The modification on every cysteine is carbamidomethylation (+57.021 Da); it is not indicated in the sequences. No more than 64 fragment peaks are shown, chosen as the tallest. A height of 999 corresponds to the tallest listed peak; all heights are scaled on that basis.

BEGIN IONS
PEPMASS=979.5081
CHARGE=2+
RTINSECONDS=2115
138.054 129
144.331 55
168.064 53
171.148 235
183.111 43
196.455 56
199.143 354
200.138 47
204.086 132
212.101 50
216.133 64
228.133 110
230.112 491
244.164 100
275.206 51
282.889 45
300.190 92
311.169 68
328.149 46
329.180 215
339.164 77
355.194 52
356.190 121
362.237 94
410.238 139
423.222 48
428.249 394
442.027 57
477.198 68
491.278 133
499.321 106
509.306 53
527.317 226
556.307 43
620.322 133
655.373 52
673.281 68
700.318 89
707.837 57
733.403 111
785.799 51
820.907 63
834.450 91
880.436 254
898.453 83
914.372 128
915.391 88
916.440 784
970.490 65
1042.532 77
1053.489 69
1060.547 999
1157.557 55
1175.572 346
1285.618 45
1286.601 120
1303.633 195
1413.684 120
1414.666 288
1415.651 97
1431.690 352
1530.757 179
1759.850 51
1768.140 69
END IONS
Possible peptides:
  VVTQVQQDPETLEESKK [confident, 99%]
Precursor error: +0.6 ppm
Share of listed intensity explained: 74%
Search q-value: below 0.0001
Taxon: Sparus aurata
Matched peaks: 171.148 [a2]; 199.143 [b2]; 200.138 [int(QV-CO)]; 212.101 [int(TQ-H2O)]; 216.133 [int(SK)]; 228.133 [int(QV)]; 230.112 [int(TQ)]; 275.206 [y2]; 300.190 [b3]; 311.169 [int(VTQ-H2O)]; 328.149 [int(PET)]; 329.180 [int(VTQ)]; 356.190 [int(QVQ)]; 362.237 [y3]; 410.238 [b4-H2O]; 428.249 [b4]; 491.278 [y4]; 499.321 [a5]; 509.306 [b5-H2O]; 527.317 [b5]; 620.322 [y5]; 655.373 [b6]; 707.837 [y12-NH3 2+]; 733.403 [y6]; 820.907 [y14-H2O 2+]; 834.450 [y7]; 880.436 [y15 2+]; 898.453 [b8]; 970.490 [precursor-H2O 2+]; 1042.532 [y9-H2O]; 1060.547 [y9]; 1157.557 [y10-H2O]; 1175.572 [y10]; 1285.618 [y11-H2O]; 1286.601 [y11-NH3]; 1303.633 [y11]; 1413.684 [y12-H2O]; 1414.666 [y12-NH3]; 1431.690 [y12]; 1530.757 [y13]; 1759.850 [y15]

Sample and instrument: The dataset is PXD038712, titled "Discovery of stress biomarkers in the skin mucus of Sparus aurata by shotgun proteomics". The sample material stems from Sparus aurata. Sample details: material: skin mucus; treatment: hypoxia. Protease used: trypsin. Spectrometer: Q Exactive.